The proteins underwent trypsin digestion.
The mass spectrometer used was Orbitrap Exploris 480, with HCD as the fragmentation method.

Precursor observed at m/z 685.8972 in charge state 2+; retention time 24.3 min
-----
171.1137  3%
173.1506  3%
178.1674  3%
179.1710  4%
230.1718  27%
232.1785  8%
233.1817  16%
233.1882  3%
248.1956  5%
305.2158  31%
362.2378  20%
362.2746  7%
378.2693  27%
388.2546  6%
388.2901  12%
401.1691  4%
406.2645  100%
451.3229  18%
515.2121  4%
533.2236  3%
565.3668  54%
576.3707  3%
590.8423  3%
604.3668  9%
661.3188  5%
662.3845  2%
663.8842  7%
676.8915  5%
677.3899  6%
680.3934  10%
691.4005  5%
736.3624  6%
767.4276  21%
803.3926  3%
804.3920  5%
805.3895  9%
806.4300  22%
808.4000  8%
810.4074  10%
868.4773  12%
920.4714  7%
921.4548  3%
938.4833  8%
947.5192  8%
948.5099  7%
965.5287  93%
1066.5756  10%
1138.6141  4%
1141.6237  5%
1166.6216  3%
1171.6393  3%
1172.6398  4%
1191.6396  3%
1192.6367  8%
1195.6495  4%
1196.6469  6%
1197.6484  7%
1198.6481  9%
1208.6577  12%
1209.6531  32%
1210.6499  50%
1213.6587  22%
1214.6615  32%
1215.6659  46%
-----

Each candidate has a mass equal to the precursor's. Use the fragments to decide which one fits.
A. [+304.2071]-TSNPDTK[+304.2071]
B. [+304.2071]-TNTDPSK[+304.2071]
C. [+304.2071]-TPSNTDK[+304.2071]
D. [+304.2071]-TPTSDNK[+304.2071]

D ([+304.2071]-TPTSDNK[+304.2071]).

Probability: 0.99
Peak annotations: tag ion 305.2158, a1 378.2693, PTSD internal 401.1691, b1 406.2645, y1 451.3229, PTSDN internal 515.2121, y2 565.3668, a3 576.3707, b3 604.3668, y3-H2O 662.3845, parent-H2O^2 676.8915, parent-NH3^2 677.3899, y3 680.3934, b4 691.4005, y4 767.4276, b5 806.4300, y5 868.4773, b6 920.4714, y6-H2O 947.5192, y6-NH3 948.5099, y6 965.5287